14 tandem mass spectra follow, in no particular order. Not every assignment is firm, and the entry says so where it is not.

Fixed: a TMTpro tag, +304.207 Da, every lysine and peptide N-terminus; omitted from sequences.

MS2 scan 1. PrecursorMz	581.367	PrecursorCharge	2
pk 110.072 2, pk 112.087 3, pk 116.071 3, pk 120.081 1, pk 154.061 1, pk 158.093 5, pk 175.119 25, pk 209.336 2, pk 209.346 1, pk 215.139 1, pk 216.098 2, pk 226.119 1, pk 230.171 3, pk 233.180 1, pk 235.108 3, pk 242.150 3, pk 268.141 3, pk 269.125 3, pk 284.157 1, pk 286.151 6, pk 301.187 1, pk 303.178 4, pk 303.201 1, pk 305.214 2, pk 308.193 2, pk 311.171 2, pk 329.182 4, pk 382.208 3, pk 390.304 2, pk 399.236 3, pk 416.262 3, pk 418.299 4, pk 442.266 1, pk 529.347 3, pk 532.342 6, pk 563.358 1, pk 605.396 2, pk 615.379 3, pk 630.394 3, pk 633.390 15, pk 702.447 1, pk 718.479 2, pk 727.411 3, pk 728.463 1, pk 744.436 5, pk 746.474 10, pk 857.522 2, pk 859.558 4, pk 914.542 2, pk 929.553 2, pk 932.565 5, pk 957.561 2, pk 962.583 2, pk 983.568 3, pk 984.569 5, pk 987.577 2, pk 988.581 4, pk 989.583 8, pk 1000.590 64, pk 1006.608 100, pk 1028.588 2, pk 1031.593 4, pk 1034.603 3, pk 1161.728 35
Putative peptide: LNTLLQR
Match probability: 60%
Other contenders: LNTLIQR 35%
I/L variants: identical fragment masses.
Peak assignments (first sequence):
175.119,y1
303.178,y2
416.262,y3
529.347,y4
630.394,y5
744.436,y6
418.299,b1
532.342,b2
633.390,b3
746.474,b4
859.558,b5
158.093,y1-NH3
286.151,y2-NH3
399.236,y3-NH3
727.411,y6-NH3
615.379,b3-H2O
728.463,b4-H2O
390.304,a1
605.396,a3
718.479,a4
1161.728,prec
311.171,internal-NTL-H2O
329.182,internal-NTL
442.266,internal-NTLL
112.087,immonium R-NH3
305.214,cleaved tag

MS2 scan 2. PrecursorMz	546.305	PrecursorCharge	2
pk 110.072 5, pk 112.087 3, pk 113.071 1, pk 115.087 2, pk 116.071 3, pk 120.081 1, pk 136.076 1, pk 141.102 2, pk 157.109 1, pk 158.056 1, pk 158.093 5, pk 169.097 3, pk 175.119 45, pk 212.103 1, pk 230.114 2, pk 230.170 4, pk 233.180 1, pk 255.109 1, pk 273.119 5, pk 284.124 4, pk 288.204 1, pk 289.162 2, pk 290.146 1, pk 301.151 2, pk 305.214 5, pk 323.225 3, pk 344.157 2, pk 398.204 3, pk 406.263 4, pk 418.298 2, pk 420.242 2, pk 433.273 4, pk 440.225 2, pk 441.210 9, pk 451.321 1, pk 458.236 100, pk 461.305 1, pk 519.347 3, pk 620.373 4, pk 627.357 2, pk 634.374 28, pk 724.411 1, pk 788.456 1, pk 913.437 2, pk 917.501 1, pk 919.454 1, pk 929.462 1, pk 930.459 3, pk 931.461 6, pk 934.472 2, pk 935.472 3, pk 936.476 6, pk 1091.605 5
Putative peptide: TLDPADR
Match probability: 65%
Other contenders: something else 35%
Peak assignments:
175.119,y1
290.146,y2
458.236,y4
406.263,b1
519.347,b2
634.374,b3
157.109,y1-H2O
158.093,y1-NH3
273.119,y2-NH3
344.157,y3-NH3
440.225,y4-H2O
441.210,y4-NH3
1091.605,prec
141.102,internal-PA-CO
169.097,internal-PA
284.124,internal-DPA
112.087,immonium R-NH3
305.214,cleaved tag

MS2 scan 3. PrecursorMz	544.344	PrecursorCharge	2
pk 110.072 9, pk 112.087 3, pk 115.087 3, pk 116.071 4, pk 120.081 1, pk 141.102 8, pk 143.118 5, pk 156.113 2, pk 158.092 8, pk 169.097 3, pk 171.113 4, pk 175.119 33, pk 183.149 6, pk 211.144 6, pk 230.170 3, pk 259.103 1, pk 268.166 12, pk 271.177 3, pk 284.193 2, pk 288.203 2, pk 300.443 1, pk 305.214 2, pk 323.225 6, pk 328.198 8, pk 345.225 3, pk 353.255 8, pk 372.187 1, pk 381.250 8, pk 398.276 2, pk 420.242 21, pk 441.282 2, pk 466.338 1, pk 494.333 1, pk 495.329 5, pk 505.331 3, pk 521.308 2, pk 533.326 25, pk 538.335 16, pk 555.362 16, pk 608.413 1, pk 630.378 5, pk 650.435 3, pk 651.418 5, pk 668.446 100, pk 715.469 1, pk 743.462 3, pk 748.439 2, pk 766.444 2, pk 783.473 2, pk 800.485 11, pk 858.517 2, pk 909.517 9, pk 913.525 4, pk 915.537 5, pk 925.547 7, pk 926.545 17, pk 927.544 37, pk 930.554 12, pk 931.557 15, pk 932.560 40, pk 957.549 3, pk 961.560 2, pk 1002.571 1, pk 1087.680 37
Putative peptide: DIPLGIR
Match probability: 80%
Other contenders: something else 20%
Peak assignments:
175.119,y1
288.203,y2
345.225,y3
555.362,y5
668.446,y6
420.242,b1
533.326,b2
630.378,b3
743.462,b4
800.485,b5
158.092,y1-NH3
271.177,y2-NH3
328.198,y3-NH3
441.282,y4-NH3
538.335,y5-NH3
651.418,y6-NH3
505.331,a2
715.469,a4
1087.680,prec
143.118,internal-LG-CO
171.113,internal-LG
183.149,internal-IP-CO
211.144,internal-IP
268.166,internal-PLG
381.250,internal-IPLG
112.087,immonium R-NH3
305.214,cleaved tag

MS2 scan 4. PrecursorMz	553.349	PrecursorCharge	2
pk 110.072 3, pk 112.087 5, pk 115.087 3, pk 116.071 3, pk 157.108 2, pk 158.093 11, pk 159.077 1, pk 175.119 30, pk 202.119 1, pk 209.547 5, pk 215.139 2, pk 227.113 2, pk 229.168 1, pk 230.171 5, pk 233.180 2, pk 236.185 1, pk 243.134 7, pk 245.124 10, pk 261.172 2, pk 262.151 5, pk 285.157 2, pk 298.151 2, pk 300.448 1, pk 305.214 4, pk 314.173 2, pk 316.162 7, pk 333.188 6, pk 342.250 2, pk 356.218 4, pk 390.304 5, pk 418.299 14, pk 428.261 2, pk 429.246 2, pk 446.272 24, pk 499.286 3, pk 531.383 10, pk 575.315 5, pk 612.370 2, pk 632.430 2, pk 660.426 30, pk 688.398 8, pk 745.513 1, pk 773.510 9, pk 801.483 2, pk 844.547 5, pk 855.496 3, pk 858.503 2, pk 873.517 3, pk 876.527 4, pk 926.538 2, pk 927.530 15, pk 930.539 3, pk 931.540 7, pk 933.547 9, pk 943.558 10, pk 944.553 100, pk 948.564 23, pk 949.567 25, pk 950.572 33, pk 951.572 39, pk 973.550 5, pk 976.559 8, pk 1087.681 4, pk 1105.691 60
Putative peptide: LLELASR
Match probability: 45%
Other contenders: LIEIASR 45%
I/L variants: identical fragment masses.
Peak assignments (first sequence):
175.119,y1
262.151,y2
333.188,y3
446.272,y4
575.315,y5
688.398,y6
418.299,b1
531.383,b2
660.426,b3
773.510,b4
844.547,b5
157.108,y1-H2O
158.093,y1-NH3
245.124,y2-NH3
316.162,y3-NH3
428.261,y4-H2O
429.246,y4-NH3
390.304,a1
632.430,a3
745.513,a4
1105.691,prec
314.173,internal-ELA
356.218,internal-LEL
112.087,immonium R-NH3
305.214,cleaved tag

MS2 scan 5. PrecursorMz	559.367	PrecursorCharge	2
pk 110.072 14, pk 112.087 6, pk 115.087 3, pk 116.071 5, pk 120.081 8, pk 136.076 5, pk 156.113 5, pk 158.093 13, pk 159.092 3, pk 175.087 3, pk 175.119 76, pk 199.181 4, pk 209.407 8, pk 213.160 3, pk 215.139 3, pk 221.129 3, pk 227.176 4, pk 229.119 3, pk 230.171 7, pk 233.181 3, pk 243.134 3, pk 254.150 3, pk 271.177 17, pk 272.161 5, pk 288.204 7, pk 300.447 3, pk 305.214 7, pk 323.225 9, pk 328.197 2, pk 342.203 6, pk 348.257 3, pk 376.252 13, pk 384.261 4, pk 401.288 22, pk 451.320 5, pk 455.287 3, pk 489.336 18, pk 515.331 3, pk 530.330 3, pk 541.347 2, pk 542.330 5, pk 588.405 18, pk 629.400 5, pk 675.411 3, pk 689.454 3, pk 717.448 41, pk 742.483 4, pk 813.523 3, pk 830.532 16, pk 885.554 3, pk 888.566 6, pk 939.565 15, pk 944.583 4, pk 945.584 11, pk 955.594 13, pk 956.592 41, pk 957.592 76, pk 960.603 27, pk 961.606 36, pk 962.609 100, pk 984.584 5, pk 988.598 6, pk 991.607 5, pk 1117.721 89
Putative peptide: ALVELLR
Match probability: 90%
Other contenders: none in contention
PTMs: only the fixed ones | Monoisotopic mass: 1116.7191 Da | Matched intensity: 34% | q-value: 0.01
Peak assignments:
175.119,y1
288.204,y2
401.288,y3
530.330,y4
629.400,y5
742.483,y6
376.252,b1
489.336,b2
588.405,b3
717.448,b4
830.532,b5
158.093,y1-NH3
271.177,y2-NH3
384.261,y3-NH3
348.257,a1
689.454,a4
342.203,internal-LVE
455.287,internal-LVEL
112.087,immonium R-NH3
305.214,cleaved tag

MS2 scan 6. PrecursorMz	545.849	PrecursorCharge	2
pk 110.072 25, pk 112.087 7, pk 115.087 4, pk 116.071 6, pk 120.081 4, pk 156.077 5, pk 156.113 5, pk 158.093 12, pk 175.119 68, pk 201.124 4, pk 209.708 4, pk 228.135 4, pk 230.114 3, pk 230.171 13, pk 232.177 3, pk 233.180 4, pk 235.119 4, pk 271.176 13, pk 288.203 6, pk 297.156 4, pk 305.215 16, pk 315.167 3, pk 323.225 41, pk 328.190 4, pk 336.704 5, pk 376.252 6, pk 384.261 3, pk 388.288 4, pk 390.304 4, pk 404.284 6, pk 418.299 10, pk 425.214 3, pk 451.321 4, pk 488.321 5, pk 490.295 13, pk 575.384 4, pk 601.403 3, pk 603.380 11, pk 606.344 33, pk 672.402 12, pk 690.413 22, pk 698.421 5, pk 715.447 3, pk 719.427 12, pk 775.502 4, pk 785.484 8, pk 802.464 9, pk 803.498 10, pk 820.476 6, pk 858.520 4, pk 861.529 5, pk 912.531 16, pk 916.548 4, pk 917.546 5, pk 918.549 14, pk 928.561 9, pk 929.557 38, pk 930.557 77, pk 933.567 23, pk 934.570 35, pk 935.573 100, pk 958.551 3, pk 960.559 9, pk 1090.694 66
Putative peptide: ANLSLLR
Match probability: 85%
Other contenders: something else 15%
PTMs: only the fixed ones | Monoisotopic mass: 1089.6831 Da | Matched intensity: 35% | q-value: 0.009
Peak assignments:
175.119,y1
288.203,y2
488.321,y4
601.403,y5
715.447,y6
376.252,b1
490.295,b2
603.380,b3
690.413,b4
803.498,b5
158.093,y1-NH3
271.176,y2-NH3
384.261,y3-NH3
698.421,y6-NH3
672.402,b4-H2O
785.484,b5-H2O
575.384,a3
775.502,a5
1090.694,prec
297.156,internal-NLS-H2O
315.167,internal-NLS
112.087,immonium R-NH3
305.215,cleaved tag

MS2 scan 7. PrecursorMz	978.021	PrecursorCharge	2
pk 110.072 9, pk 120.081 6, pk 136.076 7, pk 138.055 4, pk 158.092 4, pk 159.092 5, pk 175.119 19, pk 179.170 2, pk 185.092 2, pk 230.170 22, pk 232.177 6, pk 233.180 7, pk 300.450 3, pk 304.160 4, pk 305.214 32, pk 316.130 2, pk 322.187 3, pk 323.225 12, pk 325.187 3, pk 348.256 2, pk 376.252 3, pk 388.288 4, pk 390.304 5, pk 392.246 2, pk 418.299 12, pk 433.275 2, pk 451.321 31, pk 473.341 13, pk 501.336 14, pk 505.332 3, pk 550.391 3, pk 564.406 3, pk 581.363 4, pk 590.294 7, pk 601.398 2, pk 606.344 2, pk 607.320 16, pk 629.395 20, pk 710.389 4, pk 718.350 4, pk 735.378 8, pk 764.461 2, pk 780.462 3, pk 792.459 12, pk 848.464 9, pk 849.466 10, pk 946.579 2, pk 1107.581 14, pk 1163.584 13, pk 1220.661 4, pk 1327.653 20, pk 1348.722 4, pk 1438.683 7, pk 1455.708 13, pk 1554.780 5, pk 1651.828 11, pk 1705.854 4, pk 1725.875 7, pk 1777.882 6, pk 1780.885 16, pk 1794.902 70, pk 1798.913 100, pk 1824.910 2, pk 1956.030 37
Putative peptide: no reliable match

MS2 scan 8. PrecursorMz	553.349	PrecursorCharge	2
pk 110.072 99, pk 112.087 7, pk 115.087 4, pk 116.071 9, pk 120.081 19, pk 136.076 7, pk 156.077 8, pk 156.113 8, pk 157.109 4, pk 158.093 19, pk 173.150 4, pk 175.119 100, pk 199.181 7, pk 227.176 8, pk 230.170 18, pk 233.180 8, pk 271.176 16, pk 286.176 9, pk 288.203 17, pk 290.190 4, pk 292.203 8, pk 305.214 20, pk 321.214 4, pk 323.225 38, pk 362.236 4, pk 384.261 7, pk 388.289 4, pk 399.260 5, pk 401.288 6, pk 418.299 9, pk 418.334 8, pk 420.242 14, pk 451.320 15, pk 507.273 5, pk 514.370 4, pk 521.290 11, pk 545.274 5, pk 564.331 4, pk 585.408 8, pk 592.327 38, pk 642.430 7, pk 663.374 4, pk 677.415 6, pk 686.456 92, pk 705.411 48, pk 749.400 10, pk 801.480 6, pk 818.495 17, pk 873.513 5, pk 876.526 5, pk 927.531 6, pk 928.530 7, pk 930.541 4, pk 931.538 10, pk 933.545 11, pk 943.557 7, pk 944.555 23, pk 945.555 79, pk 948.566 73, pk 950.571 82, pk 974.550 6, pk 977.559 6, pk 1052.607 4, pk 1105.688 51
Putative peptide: DTALLLR
Match probability: 90%
Other contenders: none in contention
PTMs: only the fixed ones | Monoisotopic mass: 1104.6827 Da | Matched intensity: 43% | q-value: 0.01
Peak assignments:
175.119,y1
288.203,y2
401.288,y3
514.370,y4
585.408,y5
686.456,y6
420.242,b1
521.290,b2
592.327,b3
705.411,b4
818.495,b5
157.109,y1-H2O
158.093,y1-NH3
271.176,y2-NH3
384.261,y3-NH3
564.331,a3
677.415,a4
1105.688,prec
286.176,internal-TAL
399.260,internal-TALL
112.087,immonium R-NH3
305.214,cleaved tag

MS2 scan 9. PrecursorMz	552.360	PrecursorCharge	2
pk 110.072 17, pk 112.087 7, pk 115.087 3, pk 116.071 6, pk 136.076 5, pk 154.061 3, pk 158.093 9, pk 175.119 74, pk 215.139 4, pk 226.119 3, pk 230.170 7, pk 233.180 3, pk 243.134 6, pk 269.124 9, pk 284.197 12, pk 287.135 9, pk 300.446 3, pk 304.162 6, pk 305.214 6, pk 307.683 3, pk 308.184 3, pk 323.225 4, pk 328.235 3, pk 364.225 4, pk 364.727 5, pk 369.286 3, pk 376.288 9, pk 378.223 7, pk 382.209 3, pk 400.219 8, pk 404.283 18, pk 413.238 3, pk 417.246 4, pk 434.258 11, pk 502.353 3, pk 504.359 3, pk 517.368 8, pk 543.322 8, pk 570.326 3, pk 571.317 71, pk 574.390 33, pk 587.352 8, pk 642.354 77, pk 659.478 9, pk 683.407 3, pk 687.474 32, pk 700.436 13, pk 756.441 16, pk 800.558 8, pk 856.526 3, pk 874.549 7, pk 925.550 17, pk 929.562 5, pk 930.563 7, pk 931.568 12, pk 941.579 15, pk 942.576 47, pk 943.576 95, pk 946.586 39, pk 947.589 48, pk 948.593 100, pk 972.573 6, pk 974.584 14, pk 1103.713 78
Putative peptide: VLGLLER
Match probability: 85%
Other contenders: something else 15%
PTMs: only the fixed ones | Monoisotopic mass: 1102.7035 Da | Matched intensity: 34% | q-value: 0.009
Peak assignments:
175.119,y1
304.162,y2
417.246,y3
587.352,y5
700.436,y6
404.283,b1
517.368,b2
574.390,b3
687.474,b4
800.558,b5
158.093,y1-NH3
287.135,y2-NH3
400.219,y3-NH3
570.326,y5-NH3
683.407,y6-NH3
376.288,a1
659.478,a4
1103.713,prec
284.197,internal-LGL
413.238,internal-GLLE
112.087,immonium R-NH3
305.214,cleaved tag

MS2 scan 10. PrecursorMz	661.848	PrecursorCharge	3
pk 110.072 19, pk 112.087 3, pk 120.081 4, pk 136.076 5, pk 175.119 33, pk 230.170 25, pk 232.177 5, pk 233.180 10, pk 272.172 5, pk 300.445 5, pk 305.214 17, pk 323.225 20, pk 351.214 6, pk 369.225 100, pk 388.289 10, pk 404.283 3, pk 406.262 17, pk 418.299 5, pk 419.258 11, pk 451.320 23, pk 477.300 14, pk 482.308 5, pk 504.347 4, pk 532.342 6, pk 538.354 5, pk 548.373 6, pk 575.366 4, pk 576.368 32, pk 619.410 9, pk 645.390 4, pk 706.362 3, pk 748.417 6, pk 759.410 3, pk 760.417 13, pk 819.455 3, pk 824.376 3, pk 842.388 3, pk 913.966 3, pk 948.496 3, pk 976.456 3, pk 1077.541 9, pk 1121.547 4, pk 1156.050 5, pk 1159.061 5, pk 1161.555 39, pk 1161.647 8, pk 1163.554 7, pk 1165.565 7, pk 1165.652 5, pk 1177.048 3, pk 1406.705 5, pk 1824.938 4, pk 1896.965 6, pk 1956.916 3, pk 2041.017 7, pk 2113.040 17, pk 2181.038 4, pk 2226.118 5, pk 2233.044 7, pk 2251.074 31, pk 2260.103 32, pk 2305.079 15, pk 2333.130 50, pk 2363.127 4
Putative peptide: no confident match

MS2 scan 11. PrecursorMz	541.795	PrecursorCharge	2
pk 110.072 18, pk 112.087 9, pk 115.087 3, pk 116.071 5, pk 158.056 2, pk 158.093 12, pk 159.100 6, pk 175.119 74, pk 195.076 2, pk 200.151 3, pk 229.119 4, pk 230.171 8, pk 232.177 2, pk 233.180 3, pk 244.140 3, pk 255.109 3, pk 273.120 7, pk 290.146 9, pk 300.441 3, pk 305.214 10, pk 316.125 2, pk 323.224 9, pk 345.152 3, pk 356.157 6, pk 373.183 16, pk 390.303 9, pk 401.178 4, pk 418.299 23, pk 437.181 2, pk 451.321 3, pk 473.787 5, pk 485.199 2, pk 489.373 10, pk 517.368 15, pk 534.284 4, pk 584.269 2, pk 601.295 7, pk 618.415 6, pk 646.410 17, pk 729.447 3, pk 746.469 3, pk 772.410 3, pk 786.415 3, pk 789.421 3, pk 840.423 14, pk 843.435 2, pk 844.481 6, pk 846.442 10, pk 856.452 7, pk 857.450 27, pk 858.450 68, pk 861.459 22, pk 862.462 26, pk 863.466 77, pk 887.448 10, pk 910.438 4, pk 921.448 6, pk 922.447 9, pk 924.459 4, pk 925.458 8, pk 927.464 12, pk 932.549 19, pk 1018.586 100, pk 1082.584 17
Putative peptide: none found

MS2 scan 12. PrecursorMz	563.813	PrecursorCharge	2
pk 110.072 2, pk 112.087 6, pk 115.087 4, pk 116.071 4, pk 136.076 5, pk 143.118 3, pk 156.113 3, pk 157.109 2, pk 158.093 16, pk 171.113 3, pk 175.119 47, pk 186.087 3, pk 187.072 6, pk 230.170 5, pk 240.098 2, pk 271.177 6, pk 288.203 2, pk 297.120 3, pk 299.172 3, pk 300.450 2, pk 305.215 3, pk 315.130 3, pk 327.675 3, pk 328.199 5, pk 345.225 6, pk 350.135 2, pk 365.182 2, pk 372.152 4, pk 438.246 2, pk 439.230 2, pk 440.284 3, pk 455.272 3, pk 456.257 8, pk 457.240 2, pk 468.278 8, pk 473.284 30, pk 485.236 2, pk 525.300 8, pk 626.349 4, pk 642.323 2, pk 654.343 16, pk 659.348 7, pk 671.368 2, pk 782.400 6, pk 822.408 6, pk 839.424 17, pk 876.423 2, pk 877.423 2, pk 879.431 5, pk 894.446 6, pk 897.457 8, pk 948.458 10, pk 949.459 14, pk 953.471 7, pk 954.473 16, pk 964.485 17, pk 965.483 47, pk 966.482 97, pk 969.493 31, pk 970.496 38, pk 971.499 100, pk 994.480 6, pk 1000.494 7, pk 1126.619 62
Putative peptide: YGEQGLR
Match probability: 90%
Other contenders: none in contention
PTMs: only the fixed ones | Monoisotopic mass: 1125.6103 Da | Matched intensity: 38% | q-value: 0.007
Peak assignments:
175.119,y1
288.203,y2
345.225,y3
473.284,y4
659.348,y6
468.278,b1
525.300,b2
654.343,b3
782.400,b4
839.424,b5
157.109,y1-H2O
158.093,y1-NH3
271.177,y2-NH3
328.199,y3-NH3
455.272,y4-H2O
456.257,y4-NH3
642.323,y6-NH3
440.284,a1
626.349,a3
1126.619,prec
297.120,internal-GEQ-H2O
299.172,internal-QGL
315.130,internal-GEQ
372.152,internal-GEQG
112.087,immonium R-NH3
136.076,immonium Y
305.215,cleaved tag

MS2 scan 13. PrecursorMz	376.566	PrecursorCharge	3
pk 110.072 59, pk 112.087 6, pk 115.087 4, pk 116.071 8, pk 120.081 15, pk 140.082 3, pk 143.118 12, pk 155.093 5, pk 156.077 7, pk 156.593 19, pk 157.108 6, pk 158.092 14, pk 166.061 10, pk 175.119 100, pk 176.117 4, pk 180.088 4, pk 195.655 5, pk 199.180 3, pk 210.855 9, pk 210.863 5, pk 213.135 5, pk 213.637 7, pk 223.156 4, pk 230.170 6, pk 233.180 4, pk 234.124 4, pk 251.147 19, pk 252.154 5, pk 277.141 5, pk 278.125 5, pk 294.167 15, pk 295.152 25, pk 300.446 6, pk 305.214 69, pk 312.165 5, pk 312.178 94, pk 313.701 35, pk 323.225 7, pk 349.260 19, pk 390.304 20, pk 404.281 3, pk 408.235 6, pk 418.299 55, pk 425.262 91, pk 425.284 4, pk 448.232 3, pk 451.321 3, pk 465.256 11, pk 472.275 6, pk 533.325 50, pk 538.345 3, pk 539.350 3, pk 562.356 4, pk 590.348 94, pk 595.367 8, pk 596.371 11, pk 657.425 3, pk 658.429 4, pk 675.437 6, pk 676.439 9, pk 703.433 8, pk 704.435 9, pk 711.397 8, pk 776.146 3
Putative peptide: LDGLIHR
Match probability: 90%
Other contenders: none in contention
PTMs: only the fixed ones | Monoisotopic mass: 1126.6783 Da | Matched intensity: 71% | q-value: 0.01
Peak assignments:
175.119,y1
312.178,y2
156.593,y2^2
425.262,y3
213.135,y3^2
538.345,y4
595.367,y5
418.299,b1
533.325,b2
590.348,b3
703.433,b4
157.108,y1-H2O
158.092,y1-NH3
294.167,y2-H2O
295.152,y2-NH3
408.235,y3-NH3
390.304,a1
562.356,a3
675.437,a4
110.072,immonium H
112.087,immonium R-NH3
305.214,cleaved tag

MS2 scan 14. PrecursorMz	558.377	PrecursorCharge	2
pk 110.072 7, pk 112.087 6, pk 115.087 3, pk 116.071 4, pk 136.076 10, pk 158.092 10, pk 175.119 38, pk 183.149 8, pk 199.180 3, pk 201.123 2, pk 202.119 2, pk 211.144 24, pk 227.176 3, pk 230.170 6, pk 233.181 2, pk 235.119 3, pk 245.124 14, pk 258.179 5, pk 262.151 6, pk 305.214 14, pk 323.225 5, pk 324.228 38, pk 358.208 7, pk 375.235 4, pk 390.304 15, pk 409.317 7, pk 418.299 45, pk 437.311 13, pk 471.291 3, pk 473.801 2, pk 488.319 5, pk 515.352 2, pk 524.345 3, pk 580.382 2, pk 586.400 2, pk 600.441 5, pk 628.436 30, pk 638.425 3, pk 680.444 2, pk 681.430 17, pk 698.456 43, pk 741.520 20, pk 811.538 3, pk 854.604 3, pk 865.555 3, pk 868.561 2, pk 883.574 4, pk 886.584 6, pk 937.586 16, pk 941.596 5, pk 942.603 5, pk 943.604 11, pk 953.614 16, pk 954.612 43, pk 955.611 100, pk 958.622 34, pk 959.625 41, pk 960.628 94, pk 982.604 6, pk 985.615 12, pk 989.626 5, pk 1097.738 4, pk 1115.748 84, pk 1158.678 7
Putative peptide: LPLLLSR
Match probability: 90%
Other contenders: none in contention
PTMs: only the fixed ones | Monoisotopic mass: 1114.7399 Da | Matched intensity: 45% | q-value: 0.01
Peak assignments:
175.119,y1
262.151,y2
375.235,y3
488.319,y4
698.456,y6
418.299,b1
515.352,b2
628.436,b3
741.520,b4
854.604,b5
158.092,y1-NH3
245.124,y2-NH3
358.208,y3-NH3
471.291,y4-NH3
680.444,y6-H2O
681.430,y6-NH3
390.304,a1
600.441,a3
1115.748,prec
324.228,internal-PLL
437.311,internal-PLLL
524.345,internal-PLLLS
112.087,immonium R-NH3
305.214,cleaved tag

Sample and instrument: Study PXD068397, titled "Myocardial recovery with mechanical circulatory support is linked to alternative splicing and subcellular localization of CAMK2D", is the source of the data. Material from Homo sapiens was analysed. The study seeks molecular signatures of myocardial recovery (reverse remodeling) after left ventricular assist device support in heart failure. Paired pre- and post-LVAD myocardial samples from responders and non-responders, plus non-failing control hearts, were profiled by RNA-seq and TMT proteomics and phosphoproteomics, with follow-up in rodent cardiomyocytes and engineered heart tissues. Proteolysis was carried out with trypsin. Spectra from Q Exactive HF-X. The peak lists were processed by MaxQuant, which moves fragments of known charge to their 1+ m/z.